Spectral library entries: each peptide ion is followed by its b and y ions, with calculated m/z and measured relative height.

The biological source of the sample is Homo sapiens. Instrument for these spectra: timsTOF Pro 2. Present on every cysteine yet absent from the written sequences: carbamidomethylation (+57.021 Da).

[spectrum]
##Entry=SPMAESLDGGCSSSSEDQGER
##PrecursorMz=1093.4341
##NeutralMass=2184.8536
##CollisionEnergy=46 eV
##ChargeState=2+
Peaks
361.18 (Intensität 92) (y3)
387.17 (Intensität 93) (b4)
489.24 (Intensität 87) (y4)
516.21 (Intensität 90) (b5)
603.24 (Intensität 50) (b6)
604.27 (Intensität 100) (y5)
716.33 (Intensität 76) (b7)
831.36 (Intensität 80) (b8)
994.41 (Intensität 54) (y9)
1081.44 (Intensität 53) (y10)
1241.47 (Intensität 48) (y11)
1355.51 (Intensität 72) (y13)
1470.54 (Intensität 85) (y14)

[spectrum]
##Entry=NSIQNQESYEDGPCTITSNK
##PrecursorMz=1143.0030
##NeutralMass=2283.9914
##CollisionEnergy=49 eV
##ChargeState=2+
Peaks
315.17 (Intensität 51) (b3)
348.19 (Intensität 78) (y3)
443.22 (Intensität 80) (b4)
449.24 (Intensität 65) (y4)
557.27 (Intensität 90) (b5)
562.32 (Intensität 50) (y5)
663.37 (Intensität 40) (y6)
685.33 (Intensität 82) (b6)
814.37 (Intensität 47) (b7)
823.40 (Intensität 78) (y7)
901.40 (Intensität 71) (b8)
920.45 (Intensität 55) (y8)
977.47 (Intensität 100) (y9)
1064.46 (Intensität 33) (b9)
1092.50 (Intensität 20) (y10)
1193.51 (Intensität 50) (b10)
1221.54 (Intensität 90) (y11)
1308.53 (Intensität 53) (b11)
1384.60 (Intensität 33) (y12)

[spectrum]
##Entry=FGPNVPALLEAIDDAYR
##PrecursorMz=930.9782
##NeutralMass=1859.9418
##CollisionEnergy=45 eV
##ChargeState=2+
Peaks
416.19 (Intensität 86) (b4)
515.26 (Intensität 70) (b5)
524.25 (Intensität 49) (y4)
612.31 (Intensität 79) (b6)
683.35 (Intensität 100) (b7)
752.36 (Intensität 73) (y6)
823.39 (Intensität 17) (y7)
952.44 (Intensität 38) (y8)
1038.56 (Intensität 60) (b10)
1178.61 (Intensität 53) (y10)
1346.70 (Intensität 9) (y12)

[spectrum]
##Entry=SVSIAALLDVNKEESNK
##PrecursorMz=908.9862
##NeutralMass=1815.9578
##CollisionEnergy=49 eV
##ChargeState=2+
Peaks
187.11 (Intensität 80) (b2)
387.22 (Intensität 43) (b4)
458.26 (Intensität 78) (b5)
477.23 (Intensität 87) (y4)
606.27 (Intensität 74) (y5)
642.38 (Intensität 100) (b7)
734.37 (Intensität 76) (y6)
848.41 (Intensität 43) (y7)
947.48 (Intensität 16) (y8)
1062.51 (Intensität 78) (y9)
1175.59 (Intensität 75) (y10)
1288.67 (Intensität 38) (y11)
1359.71 (Intensität 49) (y12)
1430.75 (Intensität 46) (y13)

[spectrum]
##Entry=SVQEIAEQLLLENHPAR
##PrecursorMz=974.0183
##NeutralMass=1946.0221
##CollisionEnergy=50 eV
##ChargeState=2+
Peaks
315.17 (Intensität 51) (b3)
343.21 (Intensität 79) (y3)
444.21 (Intensität 83) (b4)
480.27 (Intensität 87) (y4)
557.29 (Intensität 48) (b5)
594.31 (Intensität 94) (y5)
628.33 (Intensität 51) (b6)
723.35 (Intensität 82) (y6)
757.37 (Intensität 100) (b7)
836.44 (Intensität 80) (y7)
885.43 (Intensität 29) (b8)
949.52 (Intensität 82) (y8)
998.52 (Intensität 37) (b9)
1062.61 (Intensität 45) (y9)
1111.60 (Intensität 87) (b10)
1190.66 (Intensität 45) (y10)
1319.71 (Intensität 59) (y11)
1390.74 (Intensität 17) (y12)
1604.83 (Intensität 45) (b14)

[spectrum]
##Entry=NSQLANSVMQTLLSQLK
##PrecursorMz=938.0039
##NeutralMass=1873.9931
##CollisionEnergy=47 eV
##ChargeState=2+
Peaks
330.14 (Intensität 10) (b3)
443.22 (Intensität 42) (b4)
475.29 (Intensität 100) (y4)
514.26 (Intensität 46) (b5)
588.37 (Intensität 23) (y5)
628.30 (Intensität 16) (b6)
701.46 (Intensität 13) (y6)
715.34 (Intensität 26) (b7)
802.50 (Intensität 27) (y7)
814.41 (Intensität 11) (b8)
930.56 (Intensität 28) (y8)
945.45 (Intensität 17) (b9)
1061.60 (Intensität 14) (y9)
1160.67 (Intensität 35) (y10)
1247.70 (Intensität 19) (y11)
1361.75 (Intensität 8) (y12)
1432.78 (Intensität 3) (y13)
1545.87 (Intensität 14) (y14)

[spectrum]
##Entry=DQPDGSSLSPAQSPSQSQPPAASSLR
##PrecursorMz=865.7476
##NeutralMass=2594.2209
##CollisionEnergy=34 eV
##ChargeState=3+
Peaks
244.09 (Intensität 34) (b2)
399.73 (Intensität 46) (y8^2)
462.27 (Intensität 41) (y4)
533.30 (Intensität 37) (y5)
600.23 (Intensität 27) (b6)
604.34 (Intensität 20) (y6)
663.34 (Intensität 52) (y13^2)
687.26 (Intensität 67) (b7)
701.39 (Intensität 36) (y7)
706.86 (Intensität 53) (y14^2)
770.89 (Intensität 46) (y15^2)
798.45 (Intensität 100) (y8)
800.34 (Intensität 40) (b8)
854.93 (Intensität 58) (y17^2)
887.37 (Intensität 63) (b9)
898.45 (Intensität 17) (y18^2)
926.51 (Intensität 60) (y9)
1013.54 (Intensität 28) (y10)
1070.54 (Intensität 40) (y22^2)
1141.60 (Intensität 18) (y11)
1176.57 (Intensität 47) (y24^2)
1183.52 (Intensität 28) (b12)
1270.55 (Intensität 25) (b13)
1325.68 (Intensität 16) (y13)

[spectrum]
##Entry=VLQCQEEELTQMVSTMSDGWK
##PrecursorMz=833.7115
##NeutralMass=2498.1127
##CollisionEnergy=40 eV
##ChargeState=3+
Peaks
341.22 (Intensität 66) (b3)
390.21 (Intensität 41) (y3)
501.25 (Intensität 60) (b4)
505.24 (Intensität 28) (y4)
592.27 (Intensität 69) (y5)
629.31 (Intensität 36) (b5)
635.28 (Intensität 45) (y11^2)
723.31 (Intensität 34) (y6)
758.35 (Intensität 79) (b6)
824.36 (Intensität 36) (y7)
887.39 (Intensität 55) (b7)
911.39 (Intensität 100) (y8)
1010.46 (Intensität 48) (y9)
1016.44 (Intensität 40) (b8)
1129.52 (Intensität 20) (b9)
1141.50 (Intensität 37) (y10)
1230.57 (Intensität 40) (b10)
1269.56 (Intensität 40) (y11)
1370.61 (Intensität 23) (y12)

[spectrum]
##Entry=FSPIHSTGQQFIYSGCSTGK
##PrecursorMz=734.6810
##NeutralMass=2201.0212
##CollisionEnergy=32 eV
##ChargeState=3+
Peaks
542.26 (Intensität 59) (b10^2)
582.30 (Intensität 53) (b5)
609.27 (Intensität 57) (y6)
669.34 (Intensität 44) (b6)
696.30 (Intensität 7) (y7)
859.36 (Intensität 100) (y8)
972.45 (Intensität 63) (y9)
1083.52 (Intensität 55) (b10)
1230.59 (Intensität 29) (b11)

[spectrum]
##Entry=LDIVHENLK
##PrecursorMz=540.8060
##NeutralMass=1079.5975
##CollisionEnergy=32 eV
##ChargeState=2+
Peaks
503.28 (Intensität 15) (y4)
578.33 (Intensität 100) (b5)
640.34 (Intensität 25) (y5)
707.37 (Intensität 43) (b6)
739.41 (Intensität 75) (y6)
821.42 (Intensität 80) (b7)
852.49 (Intensität 42) (y7)
967.52 (Intensität 56) (y8)

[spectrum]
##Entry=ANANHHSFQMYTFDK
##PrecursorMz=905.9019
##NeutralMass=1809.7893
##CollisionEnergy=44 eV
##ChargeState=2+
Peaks
371.17 (Intensität 42) (b4)
409.21 (Intensität 77) (y3)
508.23 (Intensität 51) (b5)
510.26 (Intensität 90) (y4)
645.29 (Intensität 77) (b6)
673.32 (Intensität 53) (y5)
804.36 (Intensität 93) (y6)
879.39 (Intensität 100) (b8)
1007.44 (Intensität 33) (b9)
1138.48 (Intensität 62) (b10)
1166.52 (Intensität 53) (y9)
1301.55 (Intensität 60) (b11)
1440.64 (Intensität 30) (y11)

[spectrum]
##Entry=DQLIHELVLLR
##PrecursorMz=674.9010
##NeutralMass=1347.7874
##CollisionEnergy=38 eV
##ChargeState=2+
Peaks
244.09 (Intensität 59) (b2)
357.18 (Intensität 77) (b3)
401.29 (Intensität 60) (y3)
470.26 (Intensität 39) (b4)
607.32 (Intensität 44) (b5)
613.44 (Intensität 100) (y5)
736.36 (Intensität 41) (b6)
742.48 (Intensität 83) (y6)
849.45 (Intensität 54) (b7)
879.54 (Intensität 56) (y7)
948.51 (Intensität 18) (b8)
992.63 (Intensität 29) (y8)
1105.71 (Intensität 59) (y9)

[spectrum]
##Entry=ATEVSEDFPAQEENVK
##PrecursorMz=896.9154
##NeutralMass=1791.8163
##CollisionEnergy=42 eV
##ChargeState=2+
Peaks
401.20 (Intensität 100) (b4)
618.31 (Intensität 61) (y5)
732.30 (Intensität 71) (b7)
746.37 (Intensität 27) (y6)
914.46 (Intensität 48) (y8)
1061.53 (Intensität 73) (y9)
1176.55 (Intensität 53) (y10)
1392.63 (Intensität 68) (y12)

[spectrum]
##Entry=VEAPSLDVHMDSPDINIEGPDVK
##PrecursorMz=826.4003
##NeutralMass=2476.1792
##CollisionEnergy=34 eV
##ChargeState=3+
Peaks
229.12 (Intensität 13) (b2)
246.18 (Intensität 9) (y2)
300.16 (Intensität 25) (b3)
397.21 (Intensität 11) (b4)
436.23 (Intensität 7) (y8^2)
458.26 (Intensität 10) (y4)
484.24 (Intensität 8) (b5)
492.77 (Intensität 7) (y9^2)
515.28 (Intensität 34) (y5)
597.32 (Intensität 11) (b6)
597.78 (Intensität 12) (b11^2)
598.81 (Intensität 27) (y11^2)
641.29 (Intensität 11) (b12^2)
642.33 (Intensität 7) (y12^2)
644.33 (Intensität 30) (y6)
689.82 (Intensität 6) (b13^2)
712.35 (Intensität 9) (b7)
747.33 (Intensität 12) (b14^2)
757.41 (Intensität 13) (y7)
765.36 (Intensität 11) (y14^2)
803.87 (Intensität 7) (b15^2)
811.42 (Intensität 5) (b8)
833.89 (Intensität 8) (y15^2)
860.90 (Intensität 17) (b16^2)
871.45 (Intensität 15) (y8)
883.42 (Intensität 13) (y16^2)
917.44 (Intensität 10) (b17^2)
940.94 (Intensität 8) (y17^2)
948.48 (Intensität 7) (b9)
981.96 (Intensität 8) (b18^2)
984.54 (Intensität 11) (y9)
997.48 (Intensität 19) (y18^2)
1041.00 (Intensität 8) (y19^2)
1089.52 (Intensität 100) (y20^2)
1099.56 (Intensität 4) (y10)
1116.51 (Intensität 7) (b21^2)
1125.04 (Intensität 51) (y21^2)
1189.56 (Intensität 6) (y22^2)
1196.62 (Intensität 4) (y11)
1281.58 (Intensität 2) (b12)
1283.65 (Intensität 19) (y12)
1398.67 (Intensität 4) (y13)
1493.66 (Intensität 5) (b14)
1529.72 (Intensität 5) (y14)